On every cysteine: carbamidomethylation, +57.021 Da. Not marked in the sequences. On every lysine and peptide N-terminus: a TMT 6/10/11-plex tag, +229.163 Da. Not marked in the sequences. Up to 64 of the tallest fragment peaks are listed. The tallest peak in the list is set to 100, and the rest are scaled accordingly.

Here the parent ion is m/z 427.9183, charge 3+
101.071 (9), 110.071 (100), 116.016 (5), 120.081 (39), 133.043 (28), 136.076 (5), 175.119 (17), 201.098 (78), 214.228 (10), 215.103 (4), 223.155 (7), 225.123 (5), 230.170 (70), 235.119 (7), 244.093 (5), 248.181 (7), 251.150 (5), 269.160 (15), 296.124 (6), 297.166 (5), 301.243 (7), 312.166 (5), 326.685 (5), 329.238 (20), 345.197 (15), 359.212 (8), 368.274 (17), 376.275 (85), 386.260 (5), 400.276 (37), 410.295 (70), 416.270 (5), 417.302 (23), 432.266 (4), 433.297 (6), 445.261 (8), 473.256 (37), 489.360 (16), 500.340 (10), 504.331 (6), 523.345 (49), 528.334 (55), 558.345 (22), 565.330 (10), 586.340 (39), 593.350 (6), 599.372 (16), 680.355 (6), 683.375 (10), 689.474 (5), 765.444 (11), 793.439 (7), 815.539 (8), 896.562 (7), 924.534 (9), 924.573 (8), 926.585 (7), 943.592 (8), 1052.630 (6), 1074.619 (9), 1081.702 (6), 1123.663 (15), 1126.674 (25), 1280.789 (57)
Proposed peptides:
1) VAQACFK: very high
PTMs: only the fixed ones
Monoisotopic mass: 1280.7317 Da
Share of listed intensity explained: 36%
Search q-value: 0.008
Precursor neutral mass: 1280.733 Da
Fragment ions: 376.275 y1, 230.170 cleaved tag, 528.334 b3, 523.345 y2, 120.081 immonium F, 400.276 b2, 133.043 immonium C(cam), 329.238 b1, 599.372 b4, 683.375 y3, 500.340 a3, 101.071 immonium Q, 301.243 a1

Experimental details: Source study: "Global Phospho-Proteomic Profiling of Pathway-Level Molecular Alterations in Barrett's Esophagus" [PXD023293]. Organism(s): Homo sapiens. Experimental condition: material: esophageal biopsy; multiplexed: Barrett's esophagus, paired adjacent normal and non-Barrett's control biopsies. Digestion protease: trypsin. Tandem mass spectra were obtained on Q Exactive HF-X. These are deconvoluted peaks, so an ion of higher charge, the precursor included, can appear at its 1+ m/z.